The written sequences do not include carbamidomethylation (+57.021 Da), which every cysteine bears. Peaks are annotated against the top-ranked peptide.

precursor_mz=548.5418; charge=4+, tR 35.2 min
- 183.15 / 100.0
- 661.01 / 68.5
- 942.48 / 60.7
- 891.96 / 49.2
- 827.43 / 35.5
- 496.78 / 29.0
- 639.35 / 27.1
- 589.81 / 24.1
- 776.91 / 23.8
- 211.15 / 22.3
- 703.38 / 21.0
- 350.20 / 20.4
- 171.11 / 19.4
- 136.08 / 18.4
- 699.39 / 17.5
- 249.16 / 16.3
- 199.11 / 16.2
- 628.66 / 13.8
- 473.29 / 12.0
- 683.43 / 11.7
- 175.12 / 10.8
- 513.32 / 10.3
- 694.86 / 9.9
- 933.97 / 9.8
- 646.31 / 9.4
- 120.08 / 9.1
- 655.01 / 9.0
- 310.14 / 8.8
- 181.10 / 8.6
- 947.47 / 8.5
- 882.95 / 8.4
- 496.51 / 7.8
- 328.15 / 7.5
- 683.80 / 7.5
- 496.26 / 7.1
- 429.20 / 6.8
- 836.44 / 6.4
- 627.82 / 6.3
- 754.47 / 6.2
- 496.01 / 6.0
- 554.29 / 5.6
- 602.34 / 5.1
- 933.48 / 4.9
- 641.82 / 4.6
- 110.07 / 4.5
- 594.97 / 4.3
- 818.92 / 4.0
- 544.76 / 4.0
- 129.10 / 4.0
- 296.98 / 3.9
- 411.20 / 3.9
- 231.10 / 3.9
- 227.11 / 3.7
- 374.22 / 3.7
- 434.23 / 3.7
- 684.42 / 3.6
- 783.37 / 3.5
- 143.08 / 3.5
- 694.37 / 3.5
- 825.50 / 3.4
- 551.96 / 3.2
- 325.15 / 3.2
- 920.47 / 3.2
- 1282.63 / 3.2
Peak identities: y_1 at 175.12, y_3 at 374.22, y_4 at 473.29, y_6 at 699.39, y_6²⁺ at 350.20, y_7 at 836.44, y_8²⁺ at 496.78, y_9²⁺ at 554.29, y_10²⁺ at 589.81, y_12²⁺ at 703.38, y_13²⁺ at 776.91, y_14²⁺ at 827.43, y_14³⁺ at 551.96, y_15²⁺ at 891.96, y_15³⁺ at 594.97, y_16²⁺ at 942.48, y_16³⁺ at 628.66, y_17³⁺ at 661.01, y_17⁴⁺ at 496.01, b_2 at 211.15, b_6 at 639.35, y_12-H2O²⁺ at 694.37, y_12-NH3²⁺ at 694.86, y_14-NH3²⁺ at 818.92, y_15-H2O²⁺ at 882.95, y_16-H2O²⁺ at 933.48, y_16-NH3²⁺ at 933.97, a_2 at 183.15, int. VA at 171.11, int. PT-H2O at 181.10, int. PT at 199.11, int. PE at 227.11, int. TE at 231.10, int. PTE-H2O at 310.14, int. PTE at 328.15, int. PTET at 429.20, Imm-H at 110.07, Imm-F at 120.08, y_17⁴⁺ M+1 at 496.26, y_17⁴⁺ M+2 at 496.51
ID: PIPTETFQVADRHPEVAQR
How sure: near certain, 99%
Chemical formula: C96H151N29O30 | Calculated monoisotopic mass: 2190.1182 Da | Error: +9.1 ppm | Matched intensity: 82% | Taxon: Homo sapiens

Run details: Sample origin: Homo sapiens. The fragmentation method was HCD.